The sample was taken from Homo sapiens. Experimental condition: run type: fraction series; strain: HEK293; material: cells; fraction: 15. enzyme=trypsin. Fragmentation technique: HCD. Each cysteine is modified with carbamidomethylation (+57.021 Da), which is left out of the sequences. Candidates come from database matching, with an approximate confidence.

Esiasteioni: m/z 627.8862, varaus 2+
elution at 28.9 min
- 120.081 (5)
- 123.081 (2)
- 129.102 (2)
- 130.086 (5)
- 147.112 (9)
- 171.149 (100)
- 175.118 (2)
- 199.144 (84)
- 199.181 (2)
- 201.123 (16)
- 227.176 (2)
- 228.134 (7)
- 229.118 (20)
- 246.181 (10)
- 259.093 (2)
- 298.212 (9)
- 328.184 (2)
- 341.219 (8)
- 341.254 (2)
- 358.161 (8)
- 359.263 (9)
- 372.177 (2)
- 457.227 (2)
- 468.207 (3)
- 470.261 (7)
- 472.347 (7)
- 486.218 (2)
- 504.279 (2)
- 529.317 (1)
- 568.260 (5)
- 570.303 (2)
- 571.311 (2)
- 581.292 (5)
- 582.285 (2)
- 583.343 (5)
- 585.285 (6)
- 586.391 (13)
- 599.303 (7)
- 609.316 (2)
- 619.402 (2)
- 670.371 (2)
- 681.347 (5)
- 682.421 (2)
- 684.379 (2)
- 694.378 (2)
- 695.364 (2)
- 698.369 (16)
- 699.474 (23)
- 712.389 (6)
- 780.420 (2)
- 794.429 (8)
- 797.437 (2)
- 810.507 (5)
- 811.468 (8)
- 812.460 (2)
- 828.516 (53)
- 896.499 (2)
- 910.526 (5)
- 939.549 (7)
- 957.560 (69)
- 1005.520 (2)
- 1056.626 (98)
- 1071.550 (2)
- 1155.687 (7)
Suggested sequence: VVVEQ[Deamidated]LNLLVK
Confidence in the match: 99%
Modifications: deamidation on Q5
Formula: C58H103N13O17
Precursor error: -1.3 ppm
Backbone bonds with an ion: 10 of 10
Taxon: Homo sapiens
Order not fixed by the main ion series: none
Ion assignments:
147.112 → y1
246.181 → y2
359.263 → y3
472.347 → y4
586.391 → y5
699.474 → y6
828.516 → y7
957.560 → y8
1056.626 → y9
1155.687 → y10
199.144 → b2
298.212 → b3
896.499 → b8
129.102 → y1-H2O
130.086 → y1-NH3
341.254 → y3-H2O
939.549 → y8-H2O
171.149 → a2
199.181 → internal LL-CO
201.123 → internal VE-CO
227.176 → internal LL
228.134 → internal LN
229.118 → internal VE
259.093 → internal EQ[Deamidated]
328.184 → internal VVE
341.219 → internal LNL
358.161 → internal VEQ[Deamidated]
372.177 → internal EQ[Deamidated]L
457.227 → internal VVEQ[Deamidated]
470.261 → internal Q[Deamidated]LNL
486.218 → internal EQ[Deamidated]LN